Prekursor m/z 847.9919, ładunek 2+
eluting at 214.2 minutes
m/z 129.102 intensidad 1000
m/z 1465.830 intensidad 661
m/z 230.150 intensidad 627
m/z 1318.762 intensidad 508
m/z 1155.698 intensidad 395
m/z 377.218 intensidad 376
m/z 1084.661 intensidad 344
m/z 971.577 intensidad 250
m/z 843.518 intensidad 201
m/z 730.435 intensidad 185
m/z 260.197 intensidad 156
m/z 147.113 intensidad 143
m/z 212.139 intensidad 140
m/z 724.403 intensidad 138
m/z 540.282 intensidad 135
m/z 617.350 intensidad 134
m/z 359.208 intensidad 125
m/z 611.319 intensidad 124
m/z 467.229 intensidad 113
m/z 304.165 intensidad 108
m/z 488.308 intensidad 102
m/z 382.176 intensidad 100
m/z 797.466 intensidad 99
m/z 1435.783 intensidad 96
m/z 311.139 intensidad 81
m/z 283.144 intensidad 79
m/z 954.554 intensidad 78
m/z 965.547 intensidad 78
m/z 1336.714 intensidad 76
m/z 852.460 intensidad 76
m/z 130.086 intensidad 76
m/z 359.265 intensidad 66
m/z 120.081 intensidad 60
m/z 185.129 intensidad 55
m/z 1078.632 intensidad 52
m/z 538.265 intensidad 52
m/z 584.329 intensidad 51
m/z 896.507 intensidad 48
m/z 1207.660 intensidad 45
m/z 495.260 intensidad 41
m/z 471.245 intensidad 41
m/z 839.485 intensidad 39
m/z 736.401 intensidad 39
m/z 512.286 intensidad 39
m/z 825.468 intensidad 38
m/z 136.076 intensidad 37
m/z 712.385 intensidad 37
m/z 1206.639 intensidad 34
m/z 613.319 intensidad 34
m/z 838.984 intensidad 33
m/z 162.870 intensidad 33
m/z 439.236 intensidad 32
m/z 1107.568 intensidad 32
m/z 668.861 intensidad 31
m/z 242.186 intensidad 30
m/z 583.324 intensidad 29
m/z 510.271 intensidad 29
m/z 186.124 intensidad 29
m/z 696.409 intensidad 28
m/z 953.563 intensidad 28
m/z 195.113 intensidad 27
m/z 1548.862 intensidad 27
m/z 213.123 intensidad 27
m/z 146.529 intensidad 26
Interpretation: TKFYALQILEEVIK
Estimated probability: 99%
Theoretical neutral mass: 1693.9655 Da; Share of listed intensity explained: 91%; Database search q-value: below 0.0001; Organism: Drosophila melanogaster
Marked peaks:
| m/z | ion |
|---|---|
| 120.081 | imm(F) |
| 129.102 | y1-H2O |
| 130.086 | y1-NH3 |
| 136.076 | imm(Y) |
| 147.113 | y1 |
| 185.129 | internal-AL |
| 212.139 | b2-H2O |
| 213.123 | b2-NH3 |
| 230.150 | b2 |
| 242.186 | y2-H2O |
| 260.197 | y2 |
| 283.144 | internal-FY-CO |
| 311.139 | internal-FY |
| 359.208 | b3-H2O |
| 359.265 | y3 |
| 377.218 | b3 |
| 382.176 | internal-FYA |
| 439.236 | internal-KFY |
| 471.245 | internal-LEEV |
| 488.308 | y4 |
| 495.260 | internal-FYAL |
| 510.271 | internal-KFYA |
| 512.286 | a4 |
| 540.282 | b4 |
| 583.324 | a5 |
| 611.319 | b5 |
| 617.350 | y5 |
| 668.861 | b11^2 |
| 696.409 | a6 |
| 724.403 | b6 |
| 730.435 | y6 |
| 797.466 | y13^2 |
| 838.984 | precursor-H2O^2 |
| 839.485 | precursor-NH3^2 |
| 843.518 | y7 |
| 852.460 | b7 |
| 953.563 | y8-H2O |
| 954.554 | y8-NH3 |
| 965.547 | b8 |
| 971.577 | y8 |
| 1078.632 | b9 |
| 1084.661 | y9 |
| 1155.698 | y10 |
| 1318.762 | y11 |
| 1336.714 | b11 |
| 1435.783 | b12 |
| 1465.830 | y12 |
| 1548.862 | b13 |

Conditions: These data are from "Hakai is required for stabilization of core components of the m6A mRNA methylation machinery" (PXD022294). Taxonomy: Drosophila melanogaster. Recorded for this sample: strain: S2R+; material: cells; genotype: control knockdown (lacZ dsRNA). The peptides come from proteins digested with trypsin. Which instrument and fragmentation? Q Exactive Plus and HCD.